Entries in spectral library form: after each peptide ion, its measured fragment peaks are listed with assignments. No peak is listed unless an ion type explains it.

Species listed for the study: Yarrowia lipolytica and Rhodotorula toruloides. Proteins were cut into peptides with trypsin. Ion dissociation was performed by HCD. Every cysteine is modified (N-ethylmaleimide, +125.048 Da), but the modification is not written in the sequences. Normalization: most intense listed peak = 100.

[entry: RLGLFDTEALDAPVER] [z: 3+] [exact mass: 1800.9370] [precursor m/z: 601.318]
120.080 / 17 imm. F
157.133 / 5 internal-AL-CO
175.118 / 9 y1
185.127 / 6 internal-AL
187.072 / 4 internal-DA
201.122 / 5 internal-LD-CO
229.117 / 7 internal-LD
231.095 / 4 internal-TE
250.645 / 11 y4^2+
300.154 / 5 internal-ALD
393.222 / 23 b7-H2O^2+
402.226 / 4 b7^2+
440.300 / 8 b4
457.741 / 24 b8-H2O^2+
493.258 / 5 b9-H2O^2+
500.282 / 52 y4
502.264 / 11 b9^2+
571.320 / 53 y5
587.369 / 10 b5
686.346 / 100 y6
702.391 / 25 b6
799.431 / 33 y7
803.439 / 17 b7
870.467 / 25 y8
1003.519 / 75 b9
1231.630 / 5 b11
1302.668 / 5 b12
Probability: 99%